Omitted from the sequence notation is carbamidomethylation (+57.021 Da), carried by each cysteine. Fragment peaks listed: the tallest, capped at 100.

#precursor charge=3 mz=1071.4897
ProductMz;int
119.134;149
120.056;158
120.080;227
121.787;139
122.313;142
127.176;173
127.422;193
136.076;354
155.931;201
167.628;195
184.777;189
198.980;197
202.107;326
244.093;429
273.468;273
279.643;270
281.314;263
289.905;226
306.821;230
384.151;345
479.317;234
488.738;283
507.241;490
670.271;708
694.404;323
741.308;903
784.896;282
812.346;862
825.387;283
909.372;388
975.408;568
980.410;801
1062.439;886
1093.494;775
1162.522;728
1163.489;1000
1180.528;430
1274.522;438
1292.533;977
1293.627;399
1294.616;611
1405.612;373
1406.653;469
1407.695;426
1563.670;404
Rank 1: KGSSPECYAISLLNEGTIETSYAAM(+31.99)EGSSK
Match confidence: strong
Other candidates: -
Chemical formula: C134H214N34O53S2; Precursor error: -2.0 ppm; Cleavages seen: 15 of 29; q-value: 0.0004; Order not fixed by the main ion series: K1-Y8, L13-E15, G16-T17, E26-K30
Fragment annotation: imm. Y = 136.076, internal NE = 244.093, y5 = 507.241, y6 = 670.271, y7 = 741.308, y8 = 812.346, b15++ = 825.387, b8 = 909.372, y9 = 975.408, b9 = 980.410, y10 = 1062.439, b10 = 1093.494, b11-H2O = 1162.522, y11 = 1163.489, b11 = 1180.528, y12-H2O = 1274.522, y12 = 1292.533, b12 = 1293.627, y13 = 1405.612, y15 = 1563.670

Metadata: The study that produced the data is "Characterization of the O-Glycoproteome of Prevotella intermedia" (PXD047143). Sample: Prevotella intermedia ATCC 25611 = DSM 20706. Enzyme: trypsin. Analysis was carried out on Orbitrap Fusion Lumos.